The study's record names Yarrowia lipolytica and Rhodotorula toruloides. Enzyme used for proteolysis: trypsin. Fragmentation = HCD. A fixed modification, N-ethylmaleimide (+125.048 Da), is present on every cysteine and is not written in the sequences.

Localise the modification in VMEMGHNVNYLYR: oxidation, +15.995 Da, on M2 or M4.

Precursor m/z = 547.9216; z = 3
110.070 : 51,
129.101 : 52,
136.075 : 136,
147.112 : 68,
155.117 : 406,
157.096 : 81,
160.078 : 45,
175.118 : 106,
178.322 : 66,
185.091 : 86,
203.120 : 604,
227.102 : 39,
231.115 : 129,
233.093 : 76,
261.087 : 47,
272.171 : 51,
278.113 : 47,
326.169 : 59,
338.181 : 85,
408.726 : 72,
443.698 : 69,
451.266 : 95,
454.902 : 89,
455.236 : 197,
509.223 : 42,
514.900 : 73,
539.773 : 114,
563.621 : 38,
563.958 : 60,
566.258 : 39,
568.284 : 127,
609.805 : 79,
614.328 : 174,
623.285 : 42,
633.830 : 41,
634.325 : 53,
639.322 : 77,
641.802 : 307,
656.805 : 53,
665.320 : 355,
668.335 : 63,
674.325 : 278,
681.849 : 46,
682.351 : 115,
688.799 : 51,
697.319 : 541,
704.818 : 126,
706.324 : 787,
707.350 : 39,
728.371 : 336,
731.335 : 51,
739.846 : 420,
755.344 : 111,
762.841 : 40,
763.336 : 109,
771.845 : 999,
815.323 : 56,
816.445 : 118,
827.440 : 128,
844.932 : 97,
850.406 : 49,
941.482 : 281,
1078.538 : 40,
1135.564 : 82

Ion(s) b2 at 231.115, y10^2 at 641.802 and y11^2 at 706.324: match for M4, no match for M2. Site assignment: M4 (VMEM[+15.9949]GHNVNYLYR).

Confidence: 0.99
Fragment assignments: 175.118 -> y1; 338.181 -> y2; 451.266 -> y3; 614.328 -> y4; 728.371 -> y5; 827.440 -> y6; 941.482 -> y7; 1078.538 -> y8; 539.773 -> y8^2; 1135.564 -> y9; 568.284 -> y9^2; 641.802 -> y10^2; 706.324 -> y11^2; 771.845 -> y12^2; 514.900 -> y12^3; 231.115 -> b2; 815.323 -> b7; 609.805 -> y10-CH4SO^2; 674.325 -> y11-CH4SO^2; 697.319 -> y11-H2O^2; 739.846 -> y12-CH4SO^2; 762.841 -> y12-H2O^2; 763.336 -> y12-NH3^2; 203.120 -> a2; 278.113 -> internal NY; 110.070 -> H immonium; 136.075 -> Y immonium